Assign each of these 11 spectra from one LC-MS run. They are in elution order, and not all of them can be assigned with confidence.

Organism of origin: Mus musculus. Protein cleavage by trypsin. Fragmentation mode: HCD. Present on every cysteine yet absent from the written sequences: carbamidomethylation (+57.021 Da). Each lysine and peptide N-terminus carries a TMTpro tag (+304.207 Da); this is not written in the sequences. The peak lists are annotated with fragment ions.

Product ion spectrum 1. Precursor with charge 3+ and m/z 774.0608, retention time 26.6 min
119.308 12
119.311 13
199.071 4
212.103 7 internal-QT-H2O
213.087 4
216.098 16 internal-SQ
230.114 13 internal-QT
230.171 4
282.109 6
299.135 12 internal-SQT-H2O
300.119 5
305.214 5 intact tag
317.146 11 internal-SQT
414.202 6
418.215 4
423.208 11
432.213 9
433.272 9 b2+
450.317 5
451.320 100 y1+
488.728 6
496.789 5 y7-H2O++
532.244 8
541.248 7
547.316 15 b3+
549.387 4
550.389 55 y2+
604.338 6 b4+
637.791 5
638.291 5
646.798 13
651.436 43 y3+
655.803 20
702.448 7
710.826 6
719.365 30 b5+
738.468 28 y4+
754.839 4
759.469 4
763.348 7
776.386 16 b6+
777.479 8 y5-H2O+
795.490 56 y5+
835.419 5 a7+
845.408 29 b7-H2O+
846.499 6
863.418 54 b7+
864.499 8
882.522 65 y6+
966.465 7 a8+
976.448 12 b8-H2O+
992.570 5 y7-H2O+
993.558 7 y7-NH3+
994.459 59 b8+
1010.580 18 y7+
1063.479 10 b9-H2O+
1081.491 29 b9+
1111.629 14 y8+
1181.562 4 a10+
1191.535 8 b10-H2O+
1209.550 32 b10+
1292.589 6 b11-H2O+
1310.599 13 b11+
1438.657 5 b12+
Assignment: GANGDGSMSQTQSGSTVK
Chance of being right: 0.99
Could also be: none found
Error: -0.7 ppm
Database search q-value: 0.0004

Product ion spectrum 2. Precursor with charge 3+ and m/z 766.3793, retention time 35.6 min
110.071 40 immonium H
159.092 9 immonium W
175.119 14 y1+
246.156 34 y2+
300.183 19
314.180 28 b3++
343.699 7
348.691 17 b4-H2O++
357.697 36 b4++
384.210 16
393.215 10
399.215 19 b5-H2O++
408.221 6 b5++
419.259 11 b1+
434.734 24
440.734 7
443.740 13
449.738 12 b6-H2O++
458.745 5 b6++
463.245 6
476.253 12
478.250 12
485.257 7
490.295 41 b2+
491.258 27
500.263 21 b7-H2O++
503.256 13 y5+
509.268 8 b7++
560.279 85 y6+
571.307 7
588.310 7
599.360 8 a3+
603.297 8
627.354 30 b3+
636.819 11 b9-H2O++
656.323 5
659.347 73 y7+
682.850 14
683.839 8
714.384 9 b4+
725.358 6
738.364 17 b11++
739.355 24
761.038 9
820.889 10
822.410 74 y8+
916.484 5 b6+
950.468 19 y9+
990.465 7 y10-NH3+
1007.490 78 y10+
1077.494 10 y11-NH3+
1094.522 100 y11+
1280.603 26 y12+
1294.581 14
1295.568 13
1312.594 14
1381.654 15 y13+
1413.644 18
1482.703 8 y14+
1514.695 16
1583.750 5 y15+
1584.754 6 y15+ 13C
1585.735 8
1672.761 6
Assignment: NAHSTTTWSGQYVGGAEAR
Chance of being right: 0.75
Could also be: none found

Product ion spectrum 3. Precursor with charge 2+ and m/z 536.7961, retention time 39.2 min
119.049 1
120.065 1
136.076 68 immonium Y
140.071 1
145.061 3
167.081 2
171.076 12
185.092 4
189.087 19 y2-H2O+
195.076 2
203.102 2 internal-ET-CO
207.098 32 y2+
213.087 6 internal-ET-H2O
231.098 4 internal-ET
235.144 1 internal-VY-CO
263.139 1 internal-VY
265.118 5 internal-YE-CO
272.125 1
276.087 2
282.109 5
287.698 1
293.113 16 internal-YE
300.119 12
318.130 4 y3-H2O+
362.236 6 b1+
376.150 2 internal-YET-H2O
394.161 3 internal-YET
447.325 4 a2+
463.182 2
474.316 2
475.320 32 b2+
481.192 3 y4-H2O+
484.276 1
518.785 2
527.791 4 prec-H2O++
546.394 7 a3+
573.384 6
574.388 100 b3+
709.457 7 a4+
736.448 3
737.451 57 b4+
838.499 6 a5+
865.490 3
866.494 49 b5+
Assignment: GLVYETS
Chance of being right: 0.95
Could also be: none found
Error: +0.3 ppm
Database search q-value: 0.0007

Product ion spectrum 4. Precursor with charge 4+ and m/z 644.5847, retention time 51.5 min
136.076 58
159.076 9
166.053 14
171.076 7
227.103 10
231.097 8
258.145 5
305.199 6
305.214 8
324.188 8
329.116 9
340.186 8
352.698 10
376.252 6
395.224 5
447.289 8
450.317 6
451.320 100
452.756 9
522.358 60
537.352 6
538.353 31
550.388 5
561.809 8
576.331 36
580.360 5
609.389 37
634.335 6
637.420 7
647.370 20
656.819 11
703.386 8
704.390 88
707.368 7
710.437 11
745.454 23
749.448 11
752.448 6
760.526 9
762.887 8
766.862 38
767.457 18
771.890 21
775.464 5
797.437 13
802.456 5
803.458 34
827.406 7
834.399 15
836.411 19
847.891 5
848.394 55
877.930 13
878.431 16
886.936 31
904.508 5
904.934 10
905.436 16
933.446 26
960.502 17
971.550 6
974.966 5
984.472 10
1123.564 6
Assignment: not identified

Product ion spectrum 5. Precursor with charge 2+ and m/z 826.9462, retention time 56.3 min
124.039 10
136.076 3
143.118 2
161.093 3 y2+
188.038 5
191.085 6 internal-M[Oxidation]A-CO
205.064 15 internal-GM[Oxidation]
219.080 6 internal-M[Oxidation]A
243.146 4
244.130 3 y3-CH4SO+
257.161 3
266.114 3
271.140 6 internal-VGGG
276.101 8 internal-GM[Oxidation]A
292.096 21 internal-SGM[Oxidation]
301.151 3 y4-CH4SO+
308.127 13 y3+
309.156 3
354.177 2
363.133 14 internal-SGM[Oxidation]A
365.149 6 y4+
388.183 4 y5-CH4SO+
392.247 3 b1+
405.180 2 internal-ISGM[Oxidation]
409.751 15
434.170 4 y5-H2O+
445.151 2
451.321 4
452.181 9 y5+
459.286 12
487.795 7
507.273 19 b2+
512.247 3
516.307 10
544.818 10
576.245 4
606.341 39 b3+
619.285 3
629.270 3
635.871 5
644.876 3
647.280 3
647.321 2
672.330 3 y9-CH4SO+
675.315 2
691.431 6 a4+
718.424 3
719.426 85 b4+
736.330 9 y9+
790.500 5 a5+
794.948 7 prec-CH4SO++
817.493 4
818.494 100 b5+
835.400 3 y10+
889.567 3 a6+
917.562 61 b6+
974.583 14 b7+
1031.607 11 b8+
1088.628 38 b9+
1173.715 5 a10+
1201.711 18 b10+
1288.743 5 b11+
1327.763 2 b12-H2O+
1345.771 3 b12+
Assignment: SDVIVVGGGISGM[Oxidation]AA
Chance of being right: 0.99
Could also be: none found
Error: +0.2 ppm
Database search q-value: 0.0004

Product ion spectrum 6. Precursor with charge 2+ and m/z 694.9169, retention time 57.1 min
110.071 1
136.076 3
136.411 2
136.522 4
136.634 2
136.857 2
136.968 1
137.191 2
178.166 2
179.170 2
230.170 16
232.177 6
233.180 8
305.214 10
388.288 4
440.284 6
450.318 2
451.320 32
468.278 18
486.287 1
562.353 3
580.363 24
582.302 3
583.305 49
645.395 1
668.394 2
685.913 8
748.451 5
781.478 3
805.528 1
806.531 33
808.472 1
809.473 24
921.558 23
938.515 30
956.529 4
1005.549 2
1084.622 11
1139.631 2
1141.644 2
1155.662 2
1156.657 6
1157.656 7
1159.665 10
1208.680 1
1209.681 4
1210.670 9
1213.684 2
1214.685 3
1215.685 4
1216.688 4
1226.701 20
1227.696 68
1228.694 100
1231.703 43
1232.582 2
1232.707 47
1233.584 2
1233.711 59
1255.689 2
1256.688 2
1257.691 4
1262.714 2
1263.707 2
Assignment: none found

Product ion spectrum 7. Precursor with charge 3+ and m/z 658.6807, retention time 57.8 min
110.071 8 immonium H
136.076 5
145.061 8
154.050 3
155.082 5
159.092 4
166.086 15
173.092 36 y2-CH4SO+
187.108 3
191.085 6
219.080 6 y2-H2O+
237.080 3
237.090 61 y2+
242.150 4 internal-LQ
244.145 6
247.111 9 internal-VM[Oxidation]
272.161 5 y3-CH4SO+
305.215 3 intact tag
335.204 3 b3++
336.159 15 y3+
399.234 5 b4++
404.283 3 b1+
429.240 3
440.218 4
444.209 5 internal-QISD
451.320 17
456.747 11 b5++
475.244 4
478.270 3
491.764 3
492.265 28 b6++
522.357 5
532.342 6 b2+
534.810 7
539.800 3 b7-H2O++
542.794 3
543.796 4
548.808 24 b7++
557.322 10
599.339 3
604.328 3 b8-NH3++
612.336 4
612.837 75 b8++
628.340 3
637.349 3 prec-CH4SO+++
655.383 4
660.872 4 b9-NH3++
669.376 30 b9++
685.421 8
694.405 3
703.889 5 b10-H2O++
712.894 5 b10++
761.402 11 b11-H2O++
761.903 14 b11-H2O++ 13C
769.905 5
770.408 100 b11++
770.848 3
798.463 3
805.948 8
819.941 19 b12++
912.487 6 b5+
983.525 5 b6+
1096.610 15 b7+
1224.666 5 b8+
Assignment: VQHQDALQISDVVM[Oxidation]A
Chance of being right: 0.99
Could also be: none found
Error: -0.5 ppm
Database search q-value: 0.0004

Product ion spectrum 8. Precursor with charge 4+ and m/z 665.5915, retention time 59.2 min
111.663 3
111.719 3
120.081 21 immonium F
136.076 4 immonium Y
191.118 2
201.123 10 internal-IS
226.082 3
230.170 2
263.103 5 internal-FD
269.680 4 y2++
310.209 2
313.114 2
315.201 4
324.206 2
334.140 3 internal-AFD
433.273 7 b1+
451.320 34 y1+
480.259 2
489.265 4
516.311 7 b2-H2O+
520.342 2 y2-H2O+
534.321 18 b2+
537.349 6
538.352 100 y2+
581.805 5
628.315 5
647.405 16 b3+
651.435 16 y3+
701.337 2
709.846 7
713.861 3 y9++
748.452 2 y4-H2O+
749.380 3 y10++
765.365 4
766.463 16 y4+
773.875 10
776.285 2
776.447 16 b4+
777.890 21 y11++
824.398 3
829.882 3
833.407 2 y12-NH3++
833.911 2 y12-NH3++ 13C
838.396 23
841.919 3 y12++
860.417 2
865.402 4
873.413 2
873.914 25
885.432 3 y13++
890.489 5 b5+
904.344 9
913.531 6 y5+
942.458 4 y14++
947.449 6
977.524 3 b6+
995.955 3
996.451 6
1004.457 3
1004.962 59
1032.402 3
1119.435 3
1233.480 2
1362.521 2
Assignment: QTIENSQGAYQEAFDISK plus a sodium ion in place of a proton (+21.982 Da), site not determined
Chance of being right: 0.90
Could also be: none found

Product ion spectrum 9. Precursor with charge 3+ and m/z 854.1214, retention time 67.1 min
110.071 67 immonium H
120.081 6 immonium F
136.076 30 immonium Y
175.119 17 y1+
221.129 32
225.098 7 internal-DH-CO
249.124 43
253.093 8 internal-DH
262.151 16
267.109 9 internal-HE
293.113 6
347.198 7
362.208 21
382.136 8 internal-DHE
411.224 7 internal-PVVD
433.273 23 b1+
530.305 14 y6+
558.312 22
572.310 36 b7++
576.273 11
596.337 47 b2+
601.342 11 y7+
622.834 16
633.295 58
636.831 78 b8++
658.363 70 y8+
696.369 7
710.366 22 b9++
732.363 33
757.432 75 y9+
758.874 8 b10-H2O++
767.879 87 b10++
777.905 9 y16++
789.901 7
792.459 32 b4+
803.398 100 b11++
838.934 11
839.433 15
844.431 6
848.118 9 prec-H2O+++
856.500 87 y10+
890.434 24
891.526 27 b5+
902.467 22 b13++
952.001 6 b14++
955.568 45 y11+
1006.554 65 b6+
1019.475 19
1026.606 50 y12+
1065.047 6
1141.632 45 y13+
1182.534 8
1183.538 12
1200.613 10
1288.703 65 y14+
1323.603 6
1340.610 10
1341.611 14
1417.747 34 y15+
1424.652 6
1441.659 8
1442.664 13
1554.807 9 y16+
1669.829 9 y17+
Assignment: QYPVVDHEFDAVVVGAGGAGLR
Chance of being right: 0.99
Could also be: none found
Error: +0.7 ppm
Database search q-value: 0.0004

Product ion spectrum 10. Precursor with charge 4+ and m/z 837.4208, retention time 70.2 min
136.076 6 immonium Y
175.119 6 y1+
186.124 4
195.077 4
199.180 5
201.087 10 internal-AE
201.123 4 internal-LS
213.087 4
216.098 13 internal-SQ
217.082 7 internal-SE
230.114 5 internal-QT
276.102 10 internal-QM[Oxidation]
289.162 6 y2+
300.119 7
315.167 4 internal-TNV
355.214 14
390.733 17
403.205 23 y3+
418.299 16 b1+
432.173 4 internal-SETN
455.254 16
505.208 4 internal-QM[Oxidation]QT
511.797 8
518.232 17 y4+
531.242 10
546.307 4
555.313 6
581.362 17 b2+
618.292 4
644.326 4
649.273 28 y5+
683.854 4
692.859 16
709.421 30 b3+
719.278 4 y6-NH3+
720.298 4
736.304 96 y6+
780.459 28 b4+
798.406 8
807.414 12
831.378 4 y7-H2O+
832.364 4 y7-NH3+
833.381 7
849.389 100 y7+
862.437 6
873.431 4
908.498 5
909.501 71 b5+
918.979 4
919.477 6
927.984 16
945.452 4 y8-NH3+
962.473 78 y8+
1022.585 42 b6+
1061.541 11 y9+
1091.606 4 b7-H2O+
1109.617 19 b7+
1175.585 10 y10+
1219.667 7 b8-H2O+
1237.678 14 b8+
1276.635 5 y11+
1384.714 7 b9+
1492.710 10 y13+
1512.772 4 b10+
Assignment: LYQAELSQM[Oxidation]QTQISETNVILSMDNNR
Chance of being right: 0.99
Could also be: none found
Error: +1.1 ppm
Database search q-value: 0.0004

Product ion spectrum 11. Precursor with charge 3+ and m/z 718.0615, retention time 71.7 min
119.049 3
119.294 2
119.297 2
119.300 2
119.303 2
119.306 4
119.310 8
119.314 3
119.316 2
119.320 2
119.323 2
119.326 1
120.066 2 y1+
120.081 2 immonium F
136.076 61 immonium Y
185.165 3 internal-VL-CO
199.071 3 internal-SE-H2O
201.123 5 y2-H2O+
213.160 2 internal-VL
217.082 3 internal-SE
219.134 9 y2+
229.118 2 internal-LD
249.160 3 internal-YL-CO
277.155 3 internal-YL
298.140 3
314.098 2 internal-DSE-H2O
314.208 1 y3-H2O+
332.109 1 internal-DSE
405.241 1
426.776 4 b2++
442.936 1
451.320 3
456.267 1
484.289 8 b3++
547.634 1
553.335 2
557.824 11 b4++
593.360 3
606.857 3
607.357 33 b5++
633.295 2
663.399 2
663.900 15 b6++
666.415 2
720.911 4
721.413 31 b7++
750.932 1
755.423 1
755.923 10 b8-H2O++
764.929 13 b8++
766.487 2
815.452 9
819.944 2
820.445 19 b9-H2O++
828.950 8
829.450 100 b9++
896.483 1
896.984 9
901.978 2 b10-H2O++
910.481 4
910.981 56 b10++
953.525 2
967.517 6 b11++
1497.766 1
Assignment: KDDFVLDSEYLVT
Chance of being right: 0.99
Could also be: none found
Error: +1.4 ppm
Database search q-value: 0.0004